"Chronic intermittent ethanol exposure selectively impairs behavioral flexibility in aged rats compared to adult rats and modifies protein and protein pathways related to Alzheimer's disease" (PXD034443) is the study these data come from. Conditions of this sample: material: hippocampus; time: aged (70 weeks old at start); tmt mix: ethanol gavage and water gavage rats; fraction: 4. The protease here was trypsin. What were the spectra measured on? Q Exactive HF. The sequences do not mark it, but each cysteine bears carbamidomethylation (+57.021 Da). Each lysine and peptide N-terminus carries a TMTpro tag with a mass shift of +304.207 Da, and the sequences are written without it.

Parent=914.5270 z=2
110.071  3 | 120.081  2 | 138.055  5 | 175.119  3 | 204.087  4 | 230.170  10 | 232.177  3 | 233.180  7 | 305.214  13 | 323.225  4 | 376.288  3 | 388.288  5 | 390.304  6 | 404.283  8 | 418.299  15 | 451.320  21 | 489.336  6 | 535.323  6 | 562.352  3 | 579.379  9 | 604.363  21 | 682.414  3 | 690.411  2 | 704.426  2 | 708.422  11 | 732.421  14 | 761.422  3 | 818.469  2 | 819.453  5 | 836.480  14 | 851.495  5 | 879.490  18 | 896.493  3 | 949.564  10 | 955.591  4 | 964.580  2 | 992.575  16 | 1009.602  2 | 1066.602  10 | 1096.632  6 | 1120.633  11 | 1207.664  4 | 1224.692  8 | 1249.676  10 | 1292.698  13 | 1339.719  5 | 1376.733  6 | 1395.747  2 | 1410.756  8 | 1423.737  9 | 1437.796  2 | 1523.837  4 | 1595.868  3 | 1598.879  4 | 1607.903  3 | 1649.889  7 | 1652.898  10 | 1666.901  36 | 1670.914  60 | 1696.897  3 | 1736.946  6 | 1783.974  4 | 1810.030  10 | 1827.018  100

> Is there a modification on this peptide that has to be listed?
Modifications to report: none.

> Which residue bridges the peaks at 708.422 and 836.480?
It works out to 128.058, which fits glutamine (Q) (residue mass 128.059).

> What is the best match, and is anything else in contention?
LADQFLQEQK (99%)

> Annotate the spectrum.
imm(F) at 120.081 | tag ion at 305.214 | a1 at 390.304 | b1 at 418.299 | y1 at 451.320 | b2 at 489.336 | y2-NH3 at 562.352 | y2 at 579.379 | b3 at 604.363 | y3-H2O at 690.411 | a4 at 704.426 | y3 at 708.422 | b4 at 732.421 | y4-H2O at 818.469 | y4-NH3 at 819.453 | y4 at 836.480 | a5 at 851.495 | b5 at 879.490 | y5 at 949.564 | a6 at 964.580 | b6 at 992.575 | y6 at 1096.632 | b7 at 1120.633 | y7-NH3 at 1207.664 | y7 at 1224.692 | b8 at 1249.676 | y8 at 1339.719 | y9 at 1410.756

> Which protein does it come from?
Protein GOLM2 (Golm2, D3ZW58), residues 183 to 192; the same sequence is also encoded elsewhere (other genes: 1).

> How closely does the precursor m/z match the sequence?
Taking 914.5266 as the calculated m/z, the error equals +0.4 ppm.